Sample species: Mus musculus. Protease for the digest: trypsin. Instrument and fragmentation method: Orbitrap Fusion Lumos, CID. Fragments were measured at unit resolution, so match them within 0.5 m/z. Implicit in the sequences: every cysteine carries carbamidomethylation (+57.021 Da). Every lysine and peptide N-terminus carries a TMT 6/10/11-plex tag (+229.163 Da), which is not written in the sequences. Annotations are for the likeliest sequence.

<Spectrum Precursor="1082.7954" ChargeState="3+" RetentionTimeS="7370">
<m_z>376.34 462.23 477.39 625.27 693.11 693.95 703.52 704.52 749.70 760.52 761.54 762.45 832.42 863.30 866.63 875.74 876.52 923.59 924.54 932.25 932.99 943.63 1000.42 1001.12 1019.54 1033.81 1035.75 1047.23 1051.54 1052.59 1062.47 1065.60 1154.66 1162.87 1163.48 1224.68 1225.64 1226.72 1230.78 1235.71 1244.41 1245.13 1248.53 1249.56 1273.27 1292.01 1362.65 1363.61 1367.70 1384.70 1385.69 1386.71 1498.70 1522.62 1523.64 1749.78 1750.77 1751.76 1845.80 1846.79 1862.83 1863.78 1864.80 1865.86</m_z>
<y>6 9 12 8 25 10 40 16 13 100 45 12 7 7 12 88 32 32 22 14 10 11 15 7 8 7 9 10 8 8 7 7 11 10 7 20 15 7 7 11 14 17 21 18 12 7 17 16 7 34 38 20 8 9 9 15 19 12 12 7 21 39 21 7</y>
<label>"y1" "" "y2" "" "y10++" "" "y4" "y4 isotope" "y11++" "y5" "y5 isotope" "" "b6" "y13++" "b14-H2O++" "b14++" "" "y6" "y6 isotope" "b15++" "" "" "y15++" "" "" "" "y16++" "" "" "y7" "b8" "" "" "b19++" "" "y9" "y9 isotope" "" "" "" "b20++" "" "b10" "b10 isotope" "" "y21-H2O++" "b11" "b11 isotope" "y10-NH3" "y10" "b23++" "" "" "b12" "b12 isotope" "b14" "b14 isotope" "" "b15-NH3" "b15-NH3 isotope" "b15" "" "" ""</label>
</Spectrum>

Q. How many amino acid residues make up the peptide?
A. Residues: 25.

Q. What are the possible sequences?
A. EDDGGEDDDANCNLICGDEYGPETK (confident)